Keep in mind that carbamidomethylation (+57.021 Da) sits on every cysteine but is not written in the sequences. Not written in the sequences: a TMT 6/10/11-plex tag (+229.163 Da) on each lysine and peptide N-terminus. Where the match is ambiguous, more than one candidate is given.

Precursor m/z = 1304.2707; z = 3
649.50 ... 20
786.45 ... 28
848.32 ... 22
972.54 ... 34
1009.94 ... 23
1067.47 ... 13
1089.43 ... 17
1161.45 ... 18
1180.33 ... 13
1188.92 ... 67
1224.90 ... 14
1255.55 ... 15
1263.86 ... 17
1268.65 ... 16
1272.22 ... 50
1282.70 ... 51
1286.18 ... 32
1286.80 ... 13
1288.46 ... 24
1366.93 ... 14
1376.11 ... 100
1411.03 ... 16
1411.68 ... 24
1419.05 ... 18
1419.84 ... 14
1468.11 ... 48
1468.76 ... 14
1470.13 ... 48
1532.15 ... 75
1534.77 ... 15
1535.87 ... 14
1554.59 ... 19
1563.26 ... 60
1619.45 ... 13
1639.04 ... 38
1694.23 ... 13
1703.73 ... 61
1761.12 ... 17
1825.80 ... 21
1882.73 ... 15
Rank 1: DNLTLWTSDMQGDGEEQN[Deamidated]KEALQDVEDENQ [moderate, 65%]; or DNLTLWTSDMQGDGEEQ[Deamidated]NKEALQDVEDENQ [very weak, 15%]; or DNLTLWTSDMQGDGEEQNKEALQ[Deamidated]DVEDENQ [very weak, 5%]; or DNLTLWTSDMQGDGEEQNKEALQDVEDENQ as its M+1 isotope [very weak, 5%]
Protein's organism: Mus musculus
Annotation under the best match: 1376.11 y22 2+ or b20 2+ | 1532.15 b23 2+ | 1188.92 y19 2+ | 1703.73 b26 2+ | 1563.26 y25 2+ | 1470.13 y24 2+ | 1468.11 b22 2+ | 1639.04 b25 2+ | 972.54 b6 | 786.45 b5 | 1411.68 b21 2+ | 1009.94 y15 2+ | 848.32 y7 | 1825.80 b28 2+ | 1089.43 y9 | 1761.12 b27 2+ | 1882.73 b29 2+ | 1534.77 b11 | 1535.87 b11 M+1

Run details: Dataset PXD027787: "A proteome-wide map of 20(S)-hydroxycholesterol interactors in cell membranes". Sample source (organism): Mus musculus. Cleaved with trypsin. The method of fragmentation was CID. Expect fragment mass errors of up to 0.5 m/z.